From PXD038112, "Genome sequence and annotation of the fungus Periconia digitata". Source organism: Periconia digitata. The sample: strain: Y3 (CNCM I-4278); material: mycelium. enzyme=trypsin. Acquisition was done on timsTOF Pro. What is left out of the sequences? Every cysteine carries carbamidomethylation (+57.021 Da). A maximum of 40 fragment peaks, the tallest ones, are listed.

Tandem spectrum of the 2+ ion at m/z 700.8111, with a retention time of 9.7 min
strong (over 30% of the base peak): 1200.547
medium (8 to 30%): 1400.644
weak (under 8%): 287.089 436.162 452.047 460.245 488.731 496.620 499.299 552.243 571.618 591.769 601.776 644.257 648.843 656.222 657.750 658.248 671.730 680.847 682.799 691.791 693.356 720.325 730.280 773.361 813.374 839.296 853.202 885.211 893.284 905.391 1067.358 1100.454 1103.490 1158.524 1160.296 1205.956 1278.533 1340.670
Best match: AEPPTDNTDSPTR
P(correct): 0.90
Mods: none | Formula: C56H89N17O25 | Cleavages seen: 4 of 12 | From protein: K Homology domain-containing protein (PDIGIT_LOCUS7148, A0A9W4UEY4) | Protein's organism: Periconia digitata | Observed mass: 1399.608 Da | Stretches of unproven order: A1-E2, P4-T5, D6-D9, S10-R13
Explained peaks: y_4 (460.245) | y_8 (905.391) | y_10 (1103.490) | y_10^2+ (552.243) | y_11 (1200.547) | y_11-H2O^2+ (591.769)